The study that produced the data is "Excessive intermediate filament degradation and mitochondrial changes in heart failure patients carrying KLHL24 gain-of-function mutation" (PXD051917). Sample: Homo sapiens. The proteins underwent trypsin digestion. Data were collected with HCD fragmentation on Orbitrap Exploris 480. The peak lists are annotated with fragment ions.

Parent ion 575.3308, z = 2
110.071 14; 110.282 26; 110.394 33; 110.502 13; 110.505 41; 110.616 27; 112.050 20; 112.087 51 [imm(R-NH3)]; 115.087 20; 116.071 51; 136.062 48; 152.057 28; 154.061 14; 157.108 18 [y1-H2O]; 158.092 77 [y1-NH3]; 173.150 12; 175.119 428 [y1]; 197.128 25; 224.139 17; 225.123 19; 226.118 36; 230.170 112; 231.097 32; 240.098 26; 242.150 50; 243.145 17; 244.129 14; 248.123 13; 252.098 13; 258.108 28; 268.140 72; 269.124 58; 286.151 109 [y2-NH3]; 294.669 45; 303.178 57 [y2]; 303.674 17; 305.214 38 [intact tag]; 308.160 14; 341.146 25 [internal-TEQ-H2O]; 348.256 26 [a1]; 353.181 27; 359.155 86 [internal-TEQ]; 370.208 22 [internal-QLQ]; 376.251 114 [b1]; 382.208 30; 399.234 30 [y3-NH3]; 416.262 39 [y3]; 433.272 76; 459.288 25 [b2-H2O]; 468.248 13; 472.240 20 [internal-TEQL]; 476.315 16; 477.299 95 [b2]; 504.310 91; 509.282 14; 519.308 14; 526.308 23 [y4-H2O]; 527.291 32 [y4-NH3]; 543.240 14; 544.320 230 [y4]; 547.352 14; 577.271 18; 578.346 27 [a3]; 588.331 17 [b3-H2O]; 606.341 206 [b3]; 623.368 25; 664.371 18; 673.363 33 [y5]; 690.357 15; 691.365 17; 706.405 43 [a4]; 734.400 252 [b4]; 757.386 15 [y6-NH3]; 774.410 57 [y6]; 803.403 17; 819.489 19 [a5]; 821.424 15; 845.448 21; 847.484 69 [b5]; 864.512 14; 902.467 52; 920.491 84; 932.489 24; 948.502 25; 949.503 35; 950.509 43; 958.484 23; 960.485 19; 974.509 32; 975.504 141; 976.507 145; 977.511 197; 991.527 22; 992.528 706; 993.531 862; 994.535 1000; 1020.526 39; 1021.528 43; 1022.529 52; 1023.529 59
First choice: (+304.21)-ATEQLQR (0.99)
Calculated monoisotopic mass: 1148.6474 Da
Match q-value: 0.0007
Protein match: Syntaxin-12 (STX12, Q86Y82)
Species: Homo sapiens
Neutral mass: 1148.647 Da